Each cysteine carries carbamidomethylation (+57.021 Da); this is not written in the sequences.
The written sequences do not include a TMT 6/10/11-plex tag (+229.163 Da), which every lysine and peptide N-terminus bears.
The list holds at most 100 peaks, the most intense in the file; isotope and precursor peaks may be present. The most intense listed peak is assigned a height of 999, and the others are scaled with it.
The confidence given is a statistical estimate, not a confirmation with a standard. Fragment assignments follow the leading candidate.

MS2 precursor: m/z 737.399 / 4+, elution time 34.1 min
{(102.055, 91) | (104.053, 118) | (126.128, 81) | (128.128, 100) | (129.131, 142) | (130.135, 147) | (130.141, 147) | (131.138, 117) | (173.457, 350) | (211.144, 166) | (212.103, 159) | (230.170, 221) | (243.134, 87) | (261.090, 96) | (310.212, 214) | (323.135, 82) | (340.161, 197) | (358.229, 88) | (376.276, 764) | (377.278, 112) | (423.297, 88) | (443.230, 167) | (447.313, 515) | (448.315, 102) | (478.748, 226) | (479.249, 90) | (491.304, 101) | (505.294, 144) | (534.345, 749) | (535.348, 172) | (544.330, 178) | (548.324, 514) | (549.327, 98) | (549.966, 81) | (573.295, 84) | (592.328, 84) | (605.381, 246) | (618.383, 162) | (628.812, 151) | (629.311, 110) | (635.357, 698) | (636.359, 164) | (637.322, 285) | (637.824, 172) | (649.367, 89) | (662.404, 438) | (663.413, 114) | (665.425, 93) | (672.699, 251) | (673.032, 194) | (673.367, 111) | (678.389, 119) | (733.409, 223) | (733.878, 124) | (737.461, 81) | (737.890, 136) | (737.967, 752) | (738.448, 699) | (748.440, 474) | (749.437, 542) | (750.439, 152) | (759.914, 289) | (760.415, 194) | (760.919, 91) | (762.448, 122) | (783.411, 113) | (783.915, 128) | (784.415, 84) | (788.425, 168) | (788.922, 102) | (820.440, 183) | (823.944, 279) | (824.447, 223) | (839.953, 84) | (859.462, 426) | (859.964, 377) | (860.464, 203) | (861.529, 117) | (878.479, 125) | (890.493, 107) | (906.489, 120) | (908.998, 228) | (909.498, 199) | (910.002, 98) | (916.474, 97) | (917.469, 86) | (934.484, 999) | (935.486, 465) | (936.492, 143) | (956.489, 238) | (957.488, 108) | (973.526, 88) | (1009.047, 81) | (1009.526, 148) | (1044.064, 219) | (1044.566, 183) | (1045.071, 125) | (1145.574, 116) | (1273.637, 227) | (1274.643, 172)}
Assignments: y1 (376.276), y2 (447.313), y3 (534.345), y4 (605.381), y5 (662.404), y6 (749.437), y7 (878.479), y8 (1009.526), b1 (358.229), b2 (505.294), b3 (618.383), b4 (733.409), b5 (820.440), b6 (934.484), b8 (1145.574), b9 (1273.637), b6-H2O (916.474), a6 (906.489), PLV internal (310.212), PNQ internal (340.161), PLVI internal (423.297), PNQPLV internal (649.367), PLVILE internal (665.425), immonium E (102.055), immonium M (104.053), whole tag (230.170), reporter (126.128), reporter (128.128), reporter (129.131), reporter (130.135), reporter (130.141), reporter (131.138), y1 M+1 (377.278), y2 M+1 (448.315), y3 M+1 (535.348), y5 M+1 (663.413), y6 M+1 (750.439), b6 M+1 (935.486), b6 M+2 (936.492), b9 M+1 (1274.643)
Ranked matches:
1. QFIDSNPNQPLVILEMESGASAK (confident)
Intensity explained: 44%
Bonds covered: 16 of 22
From protein: Alanine--tRNA ligase, cytoplasmic (AARS1, P49588)
Protein positions: 847-869
Order not fixed by the main ion series: P7-N8, P10-E15

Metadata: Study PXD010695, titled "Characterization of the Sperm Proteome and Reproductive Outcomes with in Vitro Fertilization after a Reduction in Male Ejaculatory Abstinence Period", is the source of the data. In terms of species, the sample is from Homo sapiens. Proteolytic enzyme: trypsin. Data were collected with HCD fragmentation on Orbitrap Fusion.